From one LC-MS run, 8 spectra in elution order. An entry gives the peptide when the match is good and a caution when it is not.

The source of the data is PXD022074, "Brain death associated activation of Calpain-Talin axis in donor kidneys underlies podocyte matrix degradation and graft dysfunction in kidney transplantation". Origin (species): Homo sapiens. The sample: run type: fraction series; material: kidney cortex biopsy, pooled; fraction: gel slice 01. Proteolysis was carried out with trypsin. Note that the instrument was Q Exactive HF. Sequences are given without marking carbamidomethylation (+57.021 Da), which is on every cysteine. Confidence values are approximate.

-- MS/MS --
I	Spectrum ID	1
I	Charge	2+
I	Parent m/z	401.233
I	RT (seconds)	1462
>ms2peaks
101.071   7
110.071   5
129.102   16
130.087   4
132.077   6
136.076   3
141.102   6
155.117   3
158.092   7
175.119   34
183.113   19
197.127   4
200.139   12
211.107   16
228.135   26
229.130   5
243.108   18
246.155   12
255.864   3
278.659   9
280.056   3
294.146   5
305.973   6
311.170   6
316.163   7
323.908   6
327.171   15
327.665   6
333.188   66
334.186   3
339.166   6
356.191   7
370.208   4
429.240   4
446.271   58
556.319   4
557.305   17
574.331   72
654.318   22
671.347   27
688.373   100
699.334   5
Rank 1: INQLSAR
Confidence: firm
Next best: none close
PTMs: none | Backbone bonds with an ion: 6 of 6 | From protein: Microtubule-actin cross-linking factor 1, isoforms 6/7 (MACF1, O94854)
Labelled peaks:
immonium Q: 101.071
y1-NH3+: 158.092
y1+: 175.119
a2+: 200.139
b2-NH3+: 211.107
b2+: 228.135
y2-NH3+: 229.130
internal-NQ: 243.108
y2+: 246.155
y3-NH3+: 316.163
y3+: 333.188
b3-NH3+: 339.166
b3+: 356.191
y4+: 446.271
y5-NH3+: 557.305
y5+: 574.331
y6-NH3+: 671.347
y6+: 688.373

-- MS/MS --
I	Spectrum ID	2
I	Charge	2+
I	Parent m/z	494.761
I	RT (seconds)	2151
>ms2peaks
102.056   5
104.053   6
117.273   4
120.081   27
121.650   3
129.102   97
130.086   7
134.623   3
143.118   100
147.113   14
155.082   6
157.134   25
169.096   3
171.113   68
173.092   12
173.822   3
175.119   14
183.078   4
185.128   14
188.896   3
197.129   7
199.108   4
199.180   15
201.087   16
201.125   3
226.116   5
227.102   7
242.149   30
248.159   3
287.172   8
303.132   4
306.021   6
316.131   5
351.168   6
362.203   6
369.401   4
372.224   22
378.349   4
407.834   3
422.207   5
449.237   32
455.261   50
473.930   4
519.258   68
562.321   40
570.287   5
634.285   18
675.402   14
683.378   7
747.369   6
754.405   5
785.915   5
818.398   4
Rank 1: GIALDPAM[Oxidation]GK
Confidence: firm
Next best: none close
PTMs: oxidation on M8 | Backbone bonds with an ion: 7 of 9 | From protein: Prolow-density lipoprotein receptor-related protein 1 (LRP1, Q07954)
Labelled peaks:
immonium M: 104.053
y1-H2O+: 129.102
y1-NH3+: 130.086
a2+: 143.118
y1+: 147.113
b2+: 171.113
b3+: 242.149
y3-CH4SO+: 287.172
internal-PAM[Oxidation]: 316.131
y3+: 351.168
y4+: 422.207
y5-CH4SO+: 455.261
y5+: 519.258
y6-CH4SO+: 570.287
y6+: 634.285
y7+: 747.369
y8-CH4SO+: 754.405
y8+: 818.398

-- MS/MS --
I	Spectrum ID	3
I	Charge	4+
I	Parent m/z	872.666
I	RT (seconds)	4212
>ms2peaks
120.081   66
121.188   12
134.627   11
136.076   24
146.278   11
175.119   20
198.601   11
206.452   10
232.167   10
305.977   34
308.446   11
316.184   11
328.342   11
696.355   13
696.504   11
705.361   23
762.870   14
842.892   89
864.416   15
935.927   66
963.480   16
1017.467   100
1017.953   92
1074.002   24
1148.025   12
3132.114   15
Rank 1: NALHVDVDVSSGFIYWCDFSSSVASDNAIRR
Confidence: good
Next best: none close
PTMs: only the fixed ones | Backbone bonds with an ion: 9 of 30 | From protein: Low-density lipoprotein receptor-related protein 2 (LRP2, P98164)
Labelled peaks:
immonium F: 120.081
immonium Y: 136.076
y1+: 175.119
y13-H2O++: 696.355
y13++: 705.361
y14++: 762.870
y15++: 842.892
b8+: 864.416
y16++: 935.927
b9+: 963.480
y17++: 1017.467
y18++: 1074.002
b20-H2O++: 1148.025

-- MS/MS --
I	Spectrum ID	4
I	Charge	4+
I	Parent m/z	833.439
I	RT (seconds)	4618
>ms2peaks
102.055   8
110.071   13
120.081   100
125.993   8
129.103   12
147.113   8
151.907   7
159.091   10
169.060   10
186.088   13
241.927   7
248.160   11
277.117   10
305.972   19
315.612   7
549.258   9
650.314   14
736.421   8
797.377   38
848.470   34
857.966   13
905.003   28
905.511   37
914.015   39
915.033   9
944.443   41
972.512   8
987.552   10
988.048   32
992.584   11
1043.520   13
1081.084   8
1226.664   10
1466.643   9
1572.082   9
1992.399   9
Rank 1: KTVVHGGSLIPHPFGVSLFEGQVFFTDWTK
Confidence: good
Next best: none close
PTMs: none | Backbone bonds with an ion: 10 of 29 | From protein: Low-density lipoprotein receptor-related protein 2 (LRP2, P98164)
Labelled peaks:
immonium E: 102.055
immonium H: 110.071
immonium F: 120.081
y1-H2O+: 129.103
y1+: 147.113
immonium W: 159.091
internal-GQ: 186.088
y2+: 248.160
internal-FE: 277.117
y4+: 549.258
y5+: 650.314
y6+: 797.377
b17-H2O++: 848.470
b18-H2O++: 905.003
b18-NH3++: 905.511
b18++: 914.015
y7+: 944.443
b19++: 987.552
b10+: 992.584
y8+: 1043.520

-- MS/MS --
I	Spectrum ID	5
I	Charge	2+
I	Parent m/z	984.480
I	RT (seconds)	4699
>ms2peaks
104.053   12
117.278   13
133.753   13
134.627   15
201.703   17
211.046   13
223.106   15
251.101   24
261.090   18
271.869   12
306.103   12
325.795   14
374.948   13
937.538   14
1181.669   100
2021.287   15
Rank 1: SYMEEFPFPYYIILR
Confidence: tentative
Next best: none close
Labelled peaks:
immonium M: 104.053
a2+: 223.106
b2+: 251.101
internal-ME: 261.090
y7+: 937.538
y9+: 1181.669

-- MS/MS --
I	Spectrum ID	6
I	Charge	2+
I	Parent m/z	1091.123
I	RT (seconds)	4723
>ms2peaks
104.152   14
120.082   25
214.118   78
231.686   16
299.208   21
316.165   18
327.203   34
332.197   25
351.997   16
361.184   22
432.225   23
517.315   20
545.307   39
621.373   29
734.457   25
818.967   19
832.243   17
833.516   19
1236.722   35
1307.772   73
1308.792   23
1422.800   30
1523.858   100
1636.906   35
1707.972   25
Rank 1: GGVLFAITDAFQKVIYLGLR
Confidence: firm
Next best: none close
PTMs: none | Backbone bonds with an ion: 11 of 19 | From protein: Collagen alpha-1(XV) chain (COL15A1, P39059)
Labelled peaks:
immonium F: 120.082
b3+: 214.118
a4+: 299.208
b4+: 327.203
internal-LFA: 332.197
a6+: 517.315
b6+: 545.307
y5+: 621.373
y6+: 734.457
y14++: 818.967
y7+: 833.516
y10+: 1236.722
y11+: 1307.772
y12+: 1422.800
y13+: 1523.858
y15+: 1707.972

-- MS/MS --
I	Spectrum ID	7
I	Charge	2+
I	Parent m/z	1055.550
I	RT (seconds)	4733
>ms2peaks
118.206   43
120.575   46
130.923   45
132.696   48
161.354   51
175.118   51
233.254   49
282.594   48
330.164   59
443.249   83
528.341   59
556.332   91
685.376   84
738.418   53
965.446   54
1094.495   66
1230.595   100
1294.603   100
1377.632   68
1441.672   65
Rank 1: LLTDLLFSIETDIQM[Oxidation]WR
Confidence: good
Next best: none close
PTMs: oxidation on M15 | Backbone bonds with an ion: 7 of 16 | From protein: Lipopolysaccharide-responsive and beige-like anchor protein (LRBA, P50851)
Labelled peaks:
y1+: 175.118
internal-LTD: 330.164
b4+: 443.249
a5+: 528.341
b5+: 556.332
y5-CH4SO+: 685.376
y7+: 965.446
y8+: 1094.495
y10+: 1294.603
y11+: 1441.672

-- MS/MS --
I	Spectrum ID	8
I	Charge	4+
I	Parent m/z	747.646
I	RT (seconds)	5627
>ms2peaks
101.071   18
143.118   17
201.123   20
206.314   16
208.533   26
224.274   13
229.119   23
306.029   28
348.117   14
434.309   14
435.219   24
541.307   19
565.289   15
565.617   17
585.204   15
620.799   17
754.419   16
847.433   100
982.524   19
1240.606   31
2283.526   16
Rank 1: VEGGVKGGQIGLQAPGLSVSGPQGHLESGSGK
Confidence: tentative
Next best: none close
Labelled peaks:
immonium Q: 101.071
a2+: 201.123
b2+: 229.119
y5+: 435.219
y18+++: 565.289
y13++: 620.799
y18++: 847.433
b11+: 982.524
y13+: 1240.606